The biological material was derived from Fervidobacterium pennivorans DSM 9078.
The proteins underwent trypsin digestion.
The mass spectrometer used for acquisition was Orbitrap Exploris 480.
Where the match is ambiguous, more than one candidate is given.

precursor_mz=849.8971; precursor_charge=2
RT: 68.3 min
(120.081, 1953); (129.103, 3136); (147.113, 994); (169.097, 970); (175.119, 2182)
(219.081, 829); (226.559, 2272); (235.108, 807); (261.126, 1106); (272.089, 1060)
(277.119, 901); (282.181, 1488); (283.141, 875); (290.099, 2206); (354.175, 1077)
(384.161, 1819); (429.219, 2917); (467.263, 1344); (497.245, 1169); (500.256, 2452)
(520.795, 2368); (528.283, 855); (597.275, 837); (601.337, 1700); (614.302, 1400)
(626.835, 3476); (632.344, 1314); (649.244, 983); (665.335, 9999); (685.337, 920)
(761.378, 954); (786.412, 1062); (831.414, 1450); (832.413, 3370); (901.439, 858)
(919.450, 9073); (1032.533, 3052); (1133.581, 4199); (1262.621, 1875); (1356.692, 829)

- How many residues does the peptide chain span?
  A total of 15 residues.

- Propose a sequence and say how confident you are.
  SSDFETIASESEQLR
Match confidence: 0.98

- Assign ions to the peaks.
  {"175.119": "y1", "632.344": "y5", "761.378": "y6", "919.450": "y8", "1032.533": "y9", "1133.581": "y10", "1262.621": "y11", "290.099": "b3", "528.283": "y4-NH3", "901.439": "y8-H2O", "272.089": "b3-H2O", "649.244": "b6-H2O", "120.081": "imm. F"}

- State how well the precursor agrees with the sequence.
  The calculated m/z is 849.8945, so the error is +3.1 ppm.

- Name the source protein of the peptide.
  Methyl-accepting chemotaxis protein (Ferpe_0419, H9UAL6), residues 400 to 414.

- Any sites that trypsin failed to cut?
  No, none.